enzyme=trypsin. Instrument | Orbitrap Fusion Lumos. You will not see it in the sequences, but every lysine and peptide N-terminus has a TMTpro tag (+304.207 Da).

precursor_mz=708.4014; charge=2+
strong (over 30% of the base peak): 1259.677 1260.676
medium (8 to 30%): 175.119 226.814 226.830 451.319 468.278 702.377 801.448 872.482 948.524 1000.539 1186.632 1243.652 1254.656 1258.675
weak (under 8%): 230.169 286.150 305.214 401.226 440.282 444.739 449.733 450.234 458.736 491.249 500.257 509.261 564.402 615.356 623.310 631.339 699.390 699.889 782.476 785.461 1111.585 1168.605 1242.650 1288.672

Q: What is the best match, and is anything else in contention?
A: YYAVAQIQR (99%)

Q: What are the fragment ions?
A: 175.12 y1; 286.15 y2-NH3; 305.21 whole tag; 440.28 a1; 468.28 b1; 615.36 y5; 631.34 b2; 699.39 prec-H2O++; 699.89 prec-NH3++; 702.38 b3; 785.46 y7; 801.45 b4; 872.48 b5; 948.52 y8; 1000.54 b6

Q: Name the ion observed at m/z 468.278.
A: m/z 468.278 is b1: the first residue (Y), charge 1+.